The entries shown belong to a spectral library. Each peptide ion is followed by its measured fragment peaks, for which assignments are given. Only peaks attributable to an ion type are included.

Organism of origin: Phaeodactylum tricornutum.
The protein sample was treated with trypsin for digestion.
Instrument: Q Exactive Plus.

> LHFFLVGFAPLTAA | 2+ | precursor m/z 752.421
110.07 16 (immonium H); 120.08 100 (immonium F); 161.09 15 (y2); 251.15 25 (b2); 262.14 13 (y3); 294.18 60 (internal PLT-H2O);
312.19 28 (internal PLT); 383.23 12 (internal APLT); 398.22 26 (b3); 454.26 15 (y5-H2O); 472.28 27 (y5); 517.29 10 (a4);
545.28 22 (b4); 658.37 17 (b5); 757.44 18 (b6); 814.46 22 (b7); 961.53 18 (b8); 1032.57 48 (b9)
How sure: 99%